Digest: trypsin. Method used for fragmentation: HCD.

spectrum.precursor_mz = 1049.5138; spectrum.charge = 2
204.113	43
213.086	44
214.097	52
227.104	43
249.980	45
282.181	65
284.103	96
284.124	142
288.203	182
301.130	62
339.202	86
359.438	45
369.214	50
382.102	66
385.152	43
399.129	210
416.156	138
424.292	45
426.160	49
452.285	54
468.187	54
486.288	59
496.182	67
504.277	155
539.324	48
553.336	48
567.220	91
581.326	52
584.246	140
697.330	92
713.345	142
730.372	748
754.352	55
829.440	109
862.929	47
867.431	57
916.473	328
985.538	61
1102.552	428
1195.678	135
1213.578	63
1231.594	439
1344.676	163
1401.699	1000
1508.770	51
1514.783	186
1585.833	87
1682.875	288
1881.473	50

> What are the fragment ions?
213.086 (internal DP), 227.104 (internal PE), 282.181 (internal PAI), 284.103 (b_2-NH3), 284.124 (internal DPA), 288.203 (y_2), 301.130 (b_2), 339.202 (internal PAIG), 399.129 (b_3-NH3), 416.156 (b_3), 452.285 (internal PAIGI), 496.182 (b_4-NH3), 504.277 (y_4), 567.220 (b_5-NH3), 581.326 (internal PAIGIE), 584.246 (b_5), 697.330 (b_6), 713.345 (y_6-NH3), 730.372 (y_6), 754.352 (b_7), 829.440 (y_7), 867.431 (b_8), 916.473 (y_8), 1102.552 (y_9), 1213.578 (y_10-H2O), 1231.594 (y_10), 1344.676 (y_11), 1401.699 (y_12), 1514.783 (y_13), 1585.833 (y_14), 1682.875 (y_15)

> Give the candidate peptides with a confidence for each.
1) WNDPAIGIEWSVPESEIR 0.99

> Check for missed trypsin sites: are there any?
No, none.

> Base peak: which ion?
mz=1401.699; ion=y_12; description=the last 12 residues (GIEWSVPESEIR), charge 1+